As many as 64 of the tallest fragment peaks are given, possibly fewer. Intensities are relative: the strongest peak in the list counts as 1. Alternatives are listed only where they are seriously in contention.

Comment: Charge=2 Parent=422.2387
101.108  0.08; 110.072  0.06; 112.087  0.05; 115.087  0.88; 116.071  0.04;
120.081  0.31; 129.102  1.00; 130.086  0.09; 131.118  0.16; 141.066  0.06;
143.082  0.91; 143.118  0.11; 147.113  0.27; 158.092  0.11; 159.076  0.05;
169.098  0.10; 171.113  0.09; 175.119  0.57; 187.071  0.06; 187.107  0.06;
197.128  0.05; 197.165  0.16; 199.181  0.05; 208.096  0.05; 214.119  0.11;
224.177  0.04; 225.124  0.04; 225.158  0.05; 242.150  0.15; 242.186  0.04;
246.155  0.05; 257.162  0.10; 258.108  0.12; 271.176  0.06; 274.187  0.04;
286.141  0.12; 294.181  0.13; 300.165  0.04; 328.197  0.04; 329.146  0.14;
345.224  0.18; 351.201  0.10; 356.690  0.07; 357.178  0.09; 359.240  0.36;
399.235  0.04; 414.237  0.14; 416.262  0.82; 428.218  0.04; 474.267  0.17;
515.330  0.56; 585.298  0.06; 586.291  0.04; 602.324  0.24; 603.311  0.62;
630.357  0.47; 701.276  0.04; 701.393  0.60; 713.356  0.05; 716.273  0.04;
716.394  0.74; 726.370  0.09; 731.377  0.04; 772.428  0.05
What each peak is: {"143.08": "b2", "115.09": "a2", "416.26": "y4", "701.39": "y7", "175.12": "y1", "515.33": "y5", "630.36": "y6", "345.22": "y3", "242.15": "int(VAA)", "329.15": "b4", "286.14": "int(ADV)", "258.11": "int(AAD)", "158.09": "y1-NH3", "143.12": "int(VA-CO)", "214.12": "b3", "351.20": "y7(2+)", "257.16": "y2-NH3", "357.18": "int(AADV)", "171.11": "int(VA)", "187.07": "int(AD)", "159.08": "int(AD-CO)", "112.09": "immonium R-NH3", "772.43": "y8", "328.20": "y3-NH3", "428.22": "b5", "399.24": "y4-NH3", "274.19": "y2"}
ID: AAADVAAVR (0.99)
Molecular formula: C35H62N12O12 | Calculated monoisotopic mass: 842.4610 Da | Intensity explained: 54% | Cleavages seen: 8 of 8 | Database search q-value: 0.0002 | Organism: Chlamydomonas reinhardtii | Precursor neutral mass: 842.463 Da | Stretches of unproven order: none

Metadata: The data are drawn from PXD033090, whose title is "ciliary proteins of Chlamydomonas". Sample species: Chlamydomonas reinhardtii. The sample: strain: 21gr (CC-1690, mt+); genotype: wild type; material: cilia. Protein cleavage by trypsin. Spectra were recorded on Q Exactive HF using HCD fragmentation.